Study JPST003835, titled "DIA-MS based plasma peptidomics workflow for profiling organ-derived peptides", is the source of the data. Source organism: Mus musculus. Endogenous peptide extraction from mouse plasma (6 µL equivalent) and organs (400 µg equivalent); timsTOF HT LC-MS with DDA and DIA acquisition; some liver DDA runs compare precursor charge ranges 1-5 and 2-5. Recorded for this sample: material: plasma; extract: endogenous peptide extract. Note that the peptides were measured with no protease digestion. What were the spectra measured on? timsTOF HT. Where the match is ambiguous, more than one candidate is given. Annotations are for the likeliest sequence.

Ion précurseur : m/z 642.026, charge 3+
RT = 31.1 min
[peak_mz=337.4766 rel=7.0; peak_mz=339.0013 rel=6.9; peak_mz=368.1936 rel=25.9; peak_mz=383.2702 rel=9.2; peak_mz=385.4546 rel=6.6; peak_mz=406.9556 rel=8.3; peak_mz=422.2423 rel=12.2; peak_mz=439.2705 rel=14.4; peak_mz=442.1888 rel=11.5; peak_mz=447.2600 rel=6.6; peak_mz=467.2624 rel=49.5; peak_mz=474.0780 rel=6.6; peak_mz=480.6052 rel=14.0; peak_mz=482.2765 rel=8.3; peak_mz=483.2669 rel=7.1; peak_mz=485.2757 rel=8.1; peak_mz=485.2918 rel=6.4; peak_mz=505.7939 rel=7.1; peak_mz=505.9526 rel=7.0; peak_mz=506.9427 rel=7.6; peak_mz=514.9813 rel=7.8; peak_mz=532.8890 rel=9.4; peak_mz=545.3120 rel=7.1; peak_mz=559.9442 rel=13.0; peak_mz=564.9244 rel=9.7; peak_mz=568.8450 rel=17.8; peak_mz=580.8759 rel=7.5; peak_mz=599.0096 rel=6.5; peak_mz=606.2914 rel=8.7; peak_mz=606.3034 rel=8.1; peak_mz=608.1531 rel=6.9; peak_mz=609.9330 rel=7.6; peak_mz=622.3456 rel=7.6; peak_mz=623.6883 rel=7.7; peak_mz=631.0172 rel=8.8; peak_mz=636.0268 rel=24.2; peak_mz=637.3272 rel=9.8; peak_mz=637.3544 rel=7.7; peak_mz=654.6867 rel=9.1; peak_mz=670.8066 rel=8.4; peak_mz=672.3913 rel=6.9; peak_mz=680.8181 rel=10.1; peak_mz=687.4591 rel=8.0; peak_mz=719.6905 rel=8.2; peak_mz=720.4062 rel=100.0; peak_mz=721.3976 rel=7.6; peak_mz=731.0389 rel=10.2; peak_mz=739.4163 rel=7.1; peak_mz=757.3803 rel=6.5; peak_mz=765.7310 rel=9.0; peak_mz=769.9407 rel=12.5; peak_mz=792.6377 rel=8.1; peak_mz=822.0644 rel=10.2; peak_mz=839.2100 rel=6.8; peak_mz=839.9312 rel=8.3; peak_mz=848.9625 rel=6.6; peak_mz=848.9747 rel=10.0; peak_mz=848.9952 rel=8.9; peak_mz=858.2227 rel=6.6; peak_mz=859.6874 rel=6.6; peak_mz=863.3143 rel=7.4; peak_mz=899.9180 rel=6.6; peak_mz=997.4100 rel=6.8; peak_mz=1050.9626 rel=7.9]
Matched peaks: {"y5": 545.3120, "y12^2": 622.3456, "y14^2 +PV": 720.4062, "y15^2 +V": 769.9407, "y17^2 +GT": 848.9747, "b6": 485.2757, "b5-H2O": 368.1936, "b6-H2O": 467.2624, "parent-H2O^3": 636.0268}
Peptide: GGIGTVPVGRVETGVLKPGM
Estimated probability: 0.90
PTMs: none | Protein's organism: Mus musculus | Measured neutral mass: 1923.056 Da